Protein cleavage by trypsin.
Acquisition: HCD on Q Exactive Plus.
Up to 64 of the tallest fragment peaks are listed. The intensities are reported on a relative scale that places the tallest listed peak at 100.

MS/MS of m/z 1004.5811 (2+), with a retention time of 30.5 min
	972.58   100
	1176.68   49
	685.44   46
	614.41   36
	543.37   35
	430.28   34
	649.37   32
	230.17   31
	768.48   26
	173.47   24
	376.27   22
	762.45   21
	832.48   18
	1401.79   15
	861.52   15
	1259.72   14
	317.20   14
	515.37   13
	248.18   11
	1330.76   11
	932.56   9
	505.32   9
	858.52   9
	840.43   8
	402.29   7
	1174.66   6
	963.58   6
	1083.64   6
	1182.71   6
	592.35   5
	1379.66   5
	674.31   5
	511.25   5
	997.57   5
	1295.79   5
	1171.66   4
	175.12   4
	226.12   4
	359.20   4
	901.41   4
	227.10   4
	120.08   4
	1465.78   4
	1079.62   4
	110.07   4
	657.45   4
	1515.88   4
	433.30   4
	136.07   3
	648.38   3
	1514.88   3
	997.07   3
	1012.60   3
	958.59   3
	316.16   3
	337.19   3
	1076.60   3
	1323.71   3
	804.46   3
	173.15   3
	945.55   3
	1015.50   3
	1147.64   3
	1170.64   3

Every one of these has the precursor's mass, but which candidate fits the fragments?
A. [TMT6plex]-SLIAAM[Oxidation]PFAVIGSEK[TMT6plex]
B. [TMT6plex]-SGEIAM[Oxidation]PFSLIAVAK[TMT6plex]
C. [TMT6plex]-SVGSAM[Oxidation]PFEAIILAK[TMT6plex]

A ([TMT6plex]-SLIAAM[Oxidation]PFAVIGSEK[TMT6plex]).

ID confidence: 99%
Peak annotations: precursor-CH4SO^2 (972.58) | y9 (1176.68) | b5 (685.44) | b4 (614.41) | b3 (543.37) | b2 (430.28) | y4 (649.37) | whole tag (230.17) | b6-CH4SO (768.48) | y1 (376.27) | y5 (762.45) | b6 (832.48) | y12-CH4SO (1401.79) | y6 (861.52) | y10-CH4SO (1259.72) | b1 (317.20) | a3 (515.37) | y11-CH4SO (1330.76) | y7 (932.56) | y2 (505.32) | a2 (402.29) | b9-CH4SO (1083.64) | b10-CH4SO (1182.71) | y3 (592.35) | b11-CH4SO (1295.79) | imm. F (120.08) | y12 (1465.78) | y8 (1079.62) | a5 (657.45) | y13-CH4SO isotope (1515.88) | y13-CH4SO (1514.88) | b8-CH4SO (1012.60) | int PFA (316.16) | b8 (1076.60) | y10 (1323.71) | b9 (1147.64)